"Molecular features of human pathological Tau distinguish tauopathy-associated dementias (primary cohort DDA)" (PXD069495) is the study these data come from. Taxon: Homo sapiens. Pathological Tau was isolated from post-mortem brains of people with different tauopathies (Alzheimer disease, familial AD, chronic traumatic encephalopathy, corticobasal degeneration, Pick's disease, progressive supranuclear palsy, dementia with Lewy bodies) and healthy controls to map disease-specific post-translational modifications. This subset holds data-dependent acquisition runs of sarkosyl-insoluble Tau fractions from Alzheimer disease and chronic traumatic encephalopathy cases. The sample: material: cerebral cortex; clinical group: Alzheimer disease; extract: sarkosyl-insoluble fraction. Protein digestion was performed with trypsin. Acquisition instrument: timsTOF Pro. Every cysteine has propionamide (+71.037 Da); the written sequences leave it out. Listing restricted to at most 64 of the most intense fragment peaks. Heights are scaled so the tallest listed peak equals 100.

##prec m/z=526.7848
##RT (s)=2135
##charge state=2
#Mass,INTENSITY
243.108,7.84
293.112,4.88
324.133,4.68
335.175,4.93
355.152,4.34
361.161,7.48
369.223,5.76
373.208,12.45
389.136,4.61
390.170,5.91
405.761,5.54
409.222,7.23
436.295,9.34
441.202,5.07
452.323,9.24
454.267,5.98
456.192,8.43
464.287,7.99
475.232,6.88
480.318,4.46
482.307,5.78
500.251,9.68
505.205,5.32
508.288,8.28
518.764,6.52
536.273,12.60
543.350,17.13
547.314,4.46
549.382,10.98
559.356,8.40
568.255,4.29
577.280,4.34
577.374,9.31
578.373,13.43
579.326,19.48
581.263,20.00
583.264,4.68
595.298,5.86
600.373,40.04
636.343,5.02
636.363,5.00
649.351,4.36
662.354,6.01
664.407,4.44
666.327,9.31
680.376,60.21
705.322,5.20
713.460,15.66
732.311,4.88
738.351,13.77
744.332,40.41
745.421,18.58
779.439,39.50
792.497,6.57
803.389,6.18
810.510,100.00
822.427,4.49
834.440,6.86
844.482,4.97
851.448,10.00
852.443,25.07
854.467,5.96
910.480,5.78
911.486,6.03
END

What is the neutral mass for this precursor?
Result 1051.555 Da; calc: (m/z − 1.00728) × 2.

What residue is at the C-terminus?
R, that is, arginine.

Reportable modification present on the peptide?
No, there is none to report.

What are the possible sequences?
AAMVTAVAYR [0.99]

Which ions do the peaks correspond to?
409.222 is y(3), 508.288 is y(4), 579.326 is y(5), 662.354 is y(6)-H2O, 680.376 is y(6), 779.439 is y(7), 910.480 is y(8), 911.486 is y(8)+i

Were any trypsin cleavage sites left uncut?
None present.

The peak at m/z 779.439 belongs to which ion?
What appears at m/z 779.439 is y(7), namely the last 7 residues (VTAVAYR), charge 1+.